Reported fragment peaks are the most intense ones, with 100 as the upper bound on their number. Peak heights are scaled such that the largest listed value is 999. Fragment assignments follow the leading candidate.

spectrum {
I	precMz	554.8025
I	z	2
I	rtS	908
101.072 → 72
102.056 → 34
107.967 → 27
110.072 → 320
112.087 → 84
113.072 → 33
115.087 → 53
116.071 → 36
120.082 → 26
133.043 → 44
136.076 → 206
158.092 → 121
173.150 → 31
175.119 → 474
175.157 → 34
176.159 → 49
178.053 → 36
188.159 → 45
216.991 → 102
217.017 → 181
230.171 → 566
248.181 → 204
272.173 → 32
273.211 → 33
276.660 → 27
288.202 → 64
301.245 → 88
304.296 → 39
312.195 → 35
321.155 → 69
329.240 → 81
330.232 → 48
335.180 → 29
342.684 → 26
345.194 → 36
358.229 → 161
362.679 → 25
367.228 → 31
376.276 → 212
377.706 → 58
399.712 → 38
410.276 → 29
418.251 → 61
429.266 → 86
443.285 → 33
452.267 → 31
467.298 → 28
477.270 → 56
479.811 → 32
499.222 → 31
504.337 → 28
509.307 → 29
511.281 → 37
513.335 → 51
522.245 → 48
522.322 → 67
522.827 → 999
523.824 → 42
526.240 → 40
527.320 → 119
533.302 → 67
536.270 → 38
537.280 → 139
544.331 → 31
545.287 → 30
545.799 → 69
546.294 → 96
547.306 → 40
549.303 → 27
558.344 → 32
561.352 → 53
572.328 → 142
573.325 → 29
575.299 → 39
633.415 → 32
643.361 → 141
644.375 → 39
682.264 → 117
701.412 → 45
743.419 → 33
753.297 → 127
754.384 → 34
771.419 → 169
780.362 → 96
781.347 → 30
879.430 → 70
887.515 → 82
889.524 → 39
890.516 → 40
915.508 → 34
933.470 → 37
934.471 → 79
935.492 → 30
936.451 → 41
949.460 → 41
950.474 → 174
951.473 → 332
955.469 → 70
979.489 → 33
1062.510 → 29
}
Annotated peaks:
m/z 175.119: y(1) +R
m/z 537.280: y(4) +AQY
m/z 780.362: y(6) +NE
m/z 329.240: b(1) +[+229.1629]-V
m/z 443.285: b(2) +N
m/z 572.328: b(3) +E
m/z 643.361: b(4) +A
m/z 771.419: b(5) +Q
m/z 934.471: b(6) +Y
m/z 158.092: y(1)-NH3
m/z 321.155: y(2)-NH3
m/z 754.384: b(5)-NH3
m/z 301.245: a(1)
m/z 544.331: a(3)
m/z 545.799: parent-H2O^2
m/z 546.294: parent-NH3^2
m/z 101.072: imm(Q)
m/z 102.056: imm(E)
m/z 112.087: imm(R-NH3)
m/z 136.076: imm(Y)
m/z 230.171: whole tag
Best candidate: [+229.1629]-VNEAQYR (highly likely, 95%)
Modified residues: a TMT 6/10/11-plex tag on the N-terminus
Elemental formula: C45[13C]4H78N13[15N]O15
Theoretical neutral mass: 1107.5876 Da
Precursor error: +2.6 ppm
Share of listed intensity explained: 33%
Cleavages seen: 6 of 6
Protein: cGMP-dependent 3',5'-cyclic phosphodiesterase (Pde2a, Q01062)
Location: 545-551
Taxon: Rattus norvegicus
Neutral mass: 1107.590 Da
Order not fixed by the main ion series: none

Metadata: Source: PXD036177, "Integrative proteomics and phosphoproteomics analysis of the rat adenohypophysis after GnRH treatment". In terms of species, the sample is from Rattus norvegicus. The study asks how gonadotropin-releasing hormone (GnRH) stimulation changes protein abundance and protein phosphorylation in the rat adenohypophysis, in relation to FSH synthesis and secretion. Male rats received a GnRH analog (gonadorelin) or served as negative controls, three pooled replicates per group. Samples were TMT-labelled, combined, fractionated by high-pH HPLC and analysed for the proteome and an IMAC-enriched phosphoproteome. Sample details: material: adenohypophysis; multiplexed conditions: negative control and GnRH (gonadorelin) treated. The enzyme used for digestion was trypsin. The spectra come from Q Exactive HF, and fragmentation was by HCD.